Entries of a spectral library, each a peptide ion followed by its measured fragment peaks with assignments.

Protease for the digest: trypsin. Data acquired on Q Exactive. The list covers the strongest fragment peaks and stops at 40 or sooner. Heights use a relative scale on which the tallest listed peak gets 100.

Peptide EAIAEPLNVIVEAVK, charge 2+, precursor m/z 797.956
157.133 8 int AI-CO
159.112 6
169.133 4
173.092 23 a2
183.077 10 b2-H2O
183.148 7 int PL-CO
185.128 11 int AI
187.144 8
197.128 8
201.087 100 b2
211.143 23 int PL
215.137 5
268.166 12
282.180 7
296.159 39 b3-H2O
314.171 40 b3
325.186 24 int PLN
330.128 10
367.195 7 b4-H2O
396.260 7
401.165 11
424.255 27 int PLNV
446.261 6 y4
537.343 8 int PLNVI
541.830 7
545.331 9 y5
658.411 20 y6
747.603 8
808.430 11
826.063 9
836.481 19
871.528 7 y8
963.812 9
1081.660 78 y10
1086.531 10
1210.696 9 y11
1211.712 10
1216.576 10
1281.738 20 y12
1286.617 10
Est. probability: 99%